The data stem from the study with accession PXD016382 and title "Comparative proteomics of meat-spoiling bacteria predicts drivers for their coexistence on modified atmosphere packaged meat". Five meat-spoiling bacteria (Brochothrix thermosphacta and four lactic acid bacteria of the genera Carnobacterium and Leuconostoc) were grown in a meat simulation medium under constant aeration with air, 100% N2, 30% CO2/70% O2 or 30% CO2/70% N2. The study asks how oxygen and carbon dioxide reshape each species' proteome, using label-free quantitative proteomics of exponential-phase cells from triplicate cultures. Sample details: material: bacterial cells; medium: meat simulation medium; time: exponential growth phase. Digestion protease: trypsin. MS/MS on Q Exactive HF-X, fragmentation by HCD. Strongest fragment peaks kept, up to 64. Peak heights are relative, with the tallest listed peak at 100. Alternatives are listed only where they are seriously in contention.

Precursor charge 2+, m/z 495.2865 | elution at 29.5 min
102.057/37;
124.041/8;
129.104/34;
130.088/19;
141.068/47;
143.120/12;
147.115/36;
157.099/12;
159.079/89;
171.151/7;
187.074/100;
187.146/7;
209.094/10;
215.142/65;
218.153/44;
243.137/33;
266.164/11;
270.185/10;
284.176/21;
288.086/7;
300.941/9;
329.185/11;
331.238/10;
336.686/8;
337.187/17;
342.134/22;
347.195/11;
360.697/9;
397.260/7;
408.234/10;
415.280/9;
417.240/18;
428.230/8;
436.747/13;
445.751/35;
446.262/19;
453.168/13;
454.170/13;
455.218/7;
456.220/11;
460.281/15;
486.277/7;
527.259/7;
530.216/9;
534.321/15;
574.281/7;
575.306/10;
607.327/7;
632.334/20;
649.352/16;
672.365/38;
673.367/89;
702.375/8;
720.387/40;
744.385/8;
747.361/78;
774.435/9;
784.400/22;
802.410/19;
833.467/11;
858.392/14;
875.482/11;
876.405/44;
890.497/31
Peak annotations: 147.115 = y1 | 284.176 = y2 | 397.260 = y3 | 534.321 = y4 | 649.352 = y5 | 720.387 = y6 | 360.697 = y6++ | 833.467 = y7 | 417.240 = y7++ | 890.497 = y8 | 445.751 = y8++ | 157.099 = b2 | 270.185 = b3 | 130.088 = y1-NH3 | 266.164 = y2-H2O | 702.375 = y6-H2O | 408.234 = y7-H2O++ | 436.747 = y8-H2O++ | 575.306 = b6-H2O | 129.104 = a2 | 486.277 = parent-H2O++
Peptide: VGLADHLHK [near certain, 99%]
Modified residues: none; Elemental formula: C44H72N14O12; Protein: ATP-binding cassette domain-containing protein (KII88_01770, A0AB35FXN7); Species: Leuconostoc gelidum; Residues whose order the peaks leave open: none